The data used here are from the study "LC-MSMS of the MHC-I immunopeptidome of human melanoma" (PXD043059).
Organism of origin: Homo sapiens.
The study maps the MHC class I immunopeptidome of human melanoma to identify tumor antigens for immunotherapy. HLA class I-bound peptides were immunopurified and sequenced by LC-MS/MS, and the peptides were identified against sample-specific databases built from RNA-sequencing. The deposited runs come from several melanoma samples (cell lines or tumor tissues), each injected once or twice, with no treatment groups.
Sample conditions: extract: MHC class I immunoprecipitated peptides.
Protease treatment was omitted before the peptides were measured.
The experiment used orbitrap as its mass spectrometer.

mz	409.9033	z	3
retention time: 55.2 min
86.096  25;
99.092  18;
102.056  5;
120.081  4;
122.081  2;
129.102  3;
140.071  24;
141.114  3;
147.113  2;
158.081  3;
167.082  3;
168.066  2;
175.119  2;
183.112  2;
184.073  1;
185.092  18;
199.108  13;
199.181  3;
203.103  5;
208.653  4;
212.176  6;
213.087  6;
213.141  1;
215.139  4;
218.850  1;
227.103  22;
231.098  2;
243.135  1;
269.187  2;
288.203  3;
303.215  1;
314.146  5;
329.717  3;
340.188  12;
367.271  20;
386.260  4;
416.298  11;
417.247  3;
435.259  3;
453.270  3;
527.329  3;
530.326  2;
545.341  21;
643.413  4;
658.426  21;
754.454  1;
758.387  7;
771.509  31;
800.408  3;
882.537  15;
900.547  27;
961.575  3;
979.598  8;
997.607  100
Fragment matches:
- y1+ +K, 147.11
- y2+ +R, 303.22
- y3+ +L, 416.30
- y3++, 208.65
- y4+ +E, 545.34
- y5+ +I, 658.43
- y5++, 329.72
- y6+ +L, 771.51
- y6++, 386.26
- y7+ +E, 900.55
- y8+ +P, 997.61
- b2+ +ET, 231.10
- y1-H2O+, 129.10
- y4-H2O+, 527.33
- y7-H2O+, 882.54
- y8-H2O+, 979.60
- b2-H2O+, 213.09
- a1+, 102.06
- a2+, 203.10
- internal TP, 199.11
- internal EL-CO, 215.14
- internal PE, 227.10
- internal EL, 243.14
- internal PEL, 340.19
- internal PELI, 453.27
- Imm-L/I, 86.10
Peptide: ETPELIELRK
Estimated confidence: 0.99
Modified residues: none
Monoisotopic mass: 1226.6871 Da
Share of listed intensity explained: 70%
Bonds covered: 8 of 9
Protein's organism: Homo sapiens
Observed mass: 1226.688 Da
Residues the ladder does not order: E1-T2